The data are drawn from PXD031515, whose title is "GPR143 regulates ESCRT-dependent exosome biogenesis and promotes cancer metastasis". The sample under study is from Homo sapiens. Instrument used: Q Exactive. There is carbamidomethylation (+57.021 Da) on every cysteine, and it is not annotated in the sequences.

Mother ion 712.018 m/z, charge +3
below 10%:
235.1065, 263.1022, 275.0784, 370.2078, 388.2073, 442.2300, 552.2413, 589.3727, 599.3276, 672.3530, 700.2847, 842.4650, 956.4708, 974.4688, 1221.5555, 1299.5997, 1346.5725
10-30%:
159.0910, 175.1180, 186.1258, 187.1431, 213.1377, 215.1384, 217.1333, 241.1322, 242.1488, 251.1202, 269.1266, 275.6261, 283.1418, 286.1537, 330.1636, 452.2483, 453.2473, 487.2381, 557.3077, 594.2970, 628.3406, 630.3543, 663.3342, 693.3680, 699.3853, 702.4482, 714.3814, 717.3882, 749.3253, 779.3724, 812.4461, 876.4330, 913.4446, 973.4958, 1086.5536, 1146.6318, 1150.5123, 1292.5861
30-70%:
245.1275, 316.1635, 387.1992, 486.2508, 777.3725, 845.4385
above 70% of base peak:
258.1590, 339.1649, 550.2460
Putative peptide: WVPFAAVAAANCVNIPM(+15.99)MR (low); or WVPFAAVAAANCVNIPMM(+15.99)R (low)
Precursor neutral mass: 2133.032 Da
Fragment annotation under the best match:
- immonium W, 159.09
- y1, 175.12
- internal AAV, 242.15
- a2, 258.16
- y4²⁺, 275.63
- b2, 286.15
- internal PFA, 316.16
- internal PFAA, 387.20
- internal PFAA 13C, 388.21
- y4-CH4SO, 486.25
- internal CVNI, 487.24
- y4, 550.25
- internal PFAAVA, 557.31
- y5-CH4SO, 599.33
- y5, 663.33
- b6, 672.35
- y6, 777.37
- y7-CH4SO, 812.45
- y7, 876.43
- y18²⁺, 974.47
- y9, 1150.51
- y10, 1221.56
- y11, 1292.59